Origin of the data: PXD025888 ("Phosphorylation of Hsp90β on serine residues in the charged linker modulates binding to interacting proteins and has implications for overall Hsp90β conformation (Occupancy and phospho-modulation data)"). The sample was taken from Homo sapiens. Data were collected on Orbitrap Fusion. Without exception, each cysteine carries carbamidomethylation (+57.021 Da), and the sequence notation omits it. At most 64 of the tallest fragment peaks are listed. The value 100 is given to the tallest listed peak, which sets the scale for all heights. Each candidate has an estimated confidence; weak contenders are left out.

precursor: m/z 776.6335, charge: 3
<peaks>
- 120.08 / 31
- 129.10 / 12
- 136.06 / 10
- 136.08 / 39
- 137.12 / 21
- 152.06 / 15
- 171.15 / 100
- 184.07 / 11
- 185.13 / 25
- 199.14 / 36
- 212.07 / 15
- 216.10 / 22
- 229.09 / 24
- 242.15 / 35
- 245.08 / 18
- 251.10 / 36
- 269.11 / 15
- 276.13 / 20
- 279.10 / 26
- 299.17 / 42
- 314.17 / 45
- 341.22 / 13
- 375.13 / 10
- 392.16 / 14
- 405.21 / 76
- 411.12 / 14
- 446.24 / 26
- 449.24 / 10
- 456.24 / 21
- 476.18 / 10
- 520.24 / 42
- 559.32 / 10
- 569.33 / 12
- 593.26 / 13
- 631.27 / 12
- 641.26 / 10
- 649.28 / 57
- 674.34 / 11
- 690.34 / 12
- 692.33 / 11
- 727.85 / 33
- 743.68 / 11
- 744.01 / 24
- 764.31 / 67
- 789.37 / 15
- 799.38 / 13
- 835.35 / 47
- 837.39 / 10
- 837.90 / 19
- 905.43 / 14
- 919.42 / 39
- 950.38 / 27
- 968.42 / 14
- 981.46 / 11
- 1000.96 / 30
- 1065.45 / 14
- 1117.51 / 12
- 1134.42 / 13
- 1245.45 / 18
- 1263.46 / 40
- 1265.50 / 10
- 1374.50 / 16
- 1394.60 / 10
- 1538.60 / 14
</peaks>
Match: VVDYSQFQES(ph)DDADEDYGR(+10)
Reliability: confident, 98%
Formula: C88[13C]6H133N20[15N]4O43P
Monoisotopic mass: 2326.8779 Da
Precursor mass error: +0.3 ppm
Protein match: Nuclear ubiquitous casein and cyclin-dependent kinase substrate 1 (NUCKS1, Q9H1E3)
Residues: 10-28
Taxon: Homo sapiens
Assigned peaks:
<peaks>
- 120.08 / 31 imm(F)
- 129.10 / 12 unassigned
- 136.06 / 10 unassigned
- 136.08 / 39 imm(Y)
- 137.12 / 21 unassigned
- 152.06 / 15 unassigned
- 171.15 / 100 a2+
- 184.07 / 11 unassigned
- 185.13 / 25 y1+
- 199.14 / 36 b2+
- 212.07 / 15 unassigned
- 216.10 / 22 int SQ
- 229.09 / 24 unassigned
- 242.15 / 35 y2+
- 245.08 / 18 int DE
- 251.10 / 36 int YS
- 269.11 / 15 unassigned
- 276.13 / 20 int QF
- 279.10 / 26 int DY
- 299.17 / 42 unassigned
- 314.17 / 45 b3+
- 341.22 / 13 unassigned
- 375.13 / 10 unassigned
- 392.16 / 14 unassigned
- 405.21 / 76 y3+
- 411.12 / 14 unassigned
- 446.24 / 26 unassigned
- 449.24 / 10 unassigned
- 456.24 / 21 unassigned
- 476.18 / 10 unassigned
- 520.24 / 42 y4+
- 559.32 / 10 unassigned
- 569.33 / 12 unassigned
- 593.26 / 13 unassigned
- 631.27 / 12 y5-H2O+
- 641.26 / 10 unassigned
- 649.28 / 57 y5+
- 674.34 / 11 unassigned
- 690.34 / 12 unassigned
- 692.33 / 11 b6+
- 727.85 / 33 unassigned
- 743.68 / 11 unassigned
- 744.01 / 24 unassigned
- 764.31 / 67 y6+
- 789.37 / 15 unassigned
- 799.38 / 13 unassigned
- 835.35 / 47 y7+
- 837.39 / 10 unassigned
- 837.90 / 19 unassigned
- 905.43 / 14 unassigned
- 919.42 / 39 unassigned
- 950.38 / 27 y8+
- 968.42 / 14 unassigned
- 981.46 / 11 unassigned
- 1000.96 / 30 unassigned
- 1065.45 / 14 unassigned
- 1117.51 / 12 unassigned
- 1134.42 / 13 y10-H3PO4+
- 1245.45 / 18 unassigned
- 1263.46 / 40 unassigned
- 1265.50 / 10 unassigned
- 1374.50 / 16 unassigned
- 1394.60 / 10 unassigned
- 1538.60 / 14 y13-H3PO4+
</peaks>